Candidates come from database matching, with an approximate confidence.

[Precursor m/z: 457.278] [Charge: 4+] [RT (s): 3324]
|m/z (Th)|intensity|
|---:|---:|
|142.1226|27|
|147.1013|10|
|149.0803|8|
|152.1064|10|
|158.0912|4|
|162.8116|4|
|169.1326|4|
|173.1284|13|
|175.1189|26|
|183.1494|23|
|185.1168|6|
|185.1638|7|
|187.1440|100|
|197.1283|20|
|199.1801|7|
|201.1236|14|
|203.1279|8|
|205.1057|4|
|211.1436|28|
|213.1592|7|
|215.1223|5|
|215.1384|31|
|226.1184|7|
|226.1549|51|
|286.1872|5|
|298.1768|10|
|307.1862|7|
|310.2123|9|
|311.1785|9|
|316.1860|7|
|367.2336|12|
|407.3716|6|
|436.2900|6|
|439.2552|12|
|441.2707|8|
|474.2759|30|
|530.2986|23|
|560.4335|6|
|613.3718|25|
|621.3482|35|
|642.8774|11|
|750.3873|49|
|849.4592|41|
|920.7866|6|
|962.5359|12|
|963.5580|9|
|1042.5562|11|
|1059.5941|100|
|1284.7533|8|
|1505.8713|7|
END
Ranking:
#1 LTLTLPKPLVEFGNKR, probability 99%
Modified residues: none
Molecular formula: C85H144N22O22
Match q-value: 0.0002
Protein match: Mannose-1-phosphate guanyltransferase (MMYC01_202728, A0A175WDH5)
Residues: 17-32
Protein's organism: Madurella mycetomatis
Specificity: one end was not made by the enzyme
Residues whose order the peaks leave open: L1-T2, L3-L5, P6-K7, G13-K15
Ions assigned:
158.0912	y1-17
175.1189	y1
183.1494	int(LP-28)
185.1638	int(LV-28)
187.1440	a2
197.1283	b2-18
211.1436	int(LP)
213.1592	int(LV)
215.1384	b2
226.1549	int(PK)
286.1872	y2-17
298.1768	int(TLT-18)
310.2123	b3-18
311.1785	y5^2+
316.1860	int(TLT)
436.2900	int(LPKP)
439.2552	int(PLVE)
474.2759	y4
530.2986	y9^2+
621.3482	y5
642.8774	y11^2+
750.3873	y6
849.4592	y7
962.5359	y8
1042.5562	y9-17
1059.5941	y9
1284.7533	y11
1505.8713	b14-18

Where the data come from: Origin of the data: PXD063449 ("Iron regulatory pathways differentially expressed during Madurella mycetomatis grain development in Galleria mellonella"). The sample was obtained from Madurella mycetomatis. Recorded for this sample: strain: MM55; material: mycelia; treatment: iron limitation; time: 7 days; medium: iron-deplete yeast nitrogen base with glucose and glutamine, pH 6.5; extract: SDS lysate, FASP tryptic digest. Enzyme: trypsin. The measurements used Q Exactive as the mass spectrometer and HCD for fragmentation.